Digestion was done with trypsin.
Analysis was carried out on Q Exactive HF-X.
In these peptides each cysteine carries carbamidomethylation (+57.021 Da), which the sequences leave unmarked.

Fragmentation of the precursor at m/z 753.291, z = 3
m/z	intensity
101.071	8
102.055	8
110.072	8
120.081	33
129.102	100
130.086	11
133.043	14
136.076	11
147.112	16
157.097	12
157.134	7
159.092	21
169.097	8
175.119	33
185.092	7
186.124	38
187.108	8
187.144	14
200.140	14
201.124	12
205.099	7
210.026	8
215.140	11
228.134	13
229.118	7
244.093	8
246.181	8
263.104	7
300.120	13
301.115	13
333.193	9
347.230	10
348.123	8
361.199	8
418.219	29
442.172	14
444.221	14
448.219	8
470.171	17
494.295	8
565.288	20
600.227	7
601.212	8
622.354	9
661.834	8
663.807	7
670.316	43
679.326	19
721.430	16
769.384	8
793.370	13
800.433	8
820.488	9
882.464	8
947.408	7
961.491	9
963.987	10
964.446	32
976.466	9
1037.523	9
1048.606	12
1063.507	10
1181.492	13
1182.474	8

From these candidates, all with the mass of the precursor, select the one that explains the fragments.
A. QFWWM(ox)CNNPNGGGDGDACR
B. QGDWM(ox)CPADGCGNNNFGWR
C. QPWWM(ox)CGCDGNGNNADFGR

Option B: QGDWM(ox)CPADGCGNNNFGWR.

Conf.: near certain, 98%
Annotation: y(1) 175.119; F immonium 120.081; y(8) 964.446; y(3) 418.219; W immonium 159.092; y(4) 565.288; y(5) 679.326; b(4)-NH3 470.171; C(cam) immonium 133.043; y(6) 793.370; b(3) 301.115; y(10) 1181.492; int ADG 244.093; y(2) 361.199; a(1) 101.071; y(8)-NH3 947.408